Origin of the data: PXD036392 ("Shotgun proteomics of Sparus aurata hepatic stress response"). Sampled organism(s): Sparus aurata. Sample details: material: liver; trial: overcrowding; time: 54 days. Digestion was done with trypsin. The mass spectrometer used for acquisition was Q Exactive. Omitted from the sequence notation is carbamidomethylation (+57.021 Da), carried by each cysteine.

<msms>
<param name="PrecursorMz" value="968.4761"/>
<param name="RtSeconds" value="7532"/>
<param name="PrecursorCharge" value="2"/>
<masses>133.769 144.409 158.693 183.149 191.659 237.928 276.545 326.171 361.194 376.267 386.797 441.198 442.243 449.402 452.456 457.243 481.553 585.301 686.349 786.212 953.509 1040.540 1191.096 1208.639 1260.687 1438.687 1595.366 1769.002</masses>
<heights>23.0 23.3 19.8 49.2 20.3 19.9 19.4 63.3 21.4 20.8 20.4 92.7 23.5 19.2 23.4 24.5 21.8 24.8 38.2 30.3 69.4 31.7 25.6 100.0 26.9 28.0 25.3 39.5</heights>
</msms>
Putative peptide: WTPLDDPASPGITGAFYK
Confidence: probable, 90%
Alternatives: none
PTMs: none
Elemental formula: C91H130N20O27
Matched intensity: 50%
Bonds covered: 7 of 17
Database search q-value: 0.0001
Protein: Carboxypeptidase (SCPEP1, A0A671UCM1)
Location: 386-403
Peak assignments: 326.17 = internal PLD, 441.20 = internal PLDD, 457.24 = y3, 585.30 = y5, 686.35 = y6, 953.51 = y9, 1040.54 = y10, 1208.64 = y12, 1438.69 = y14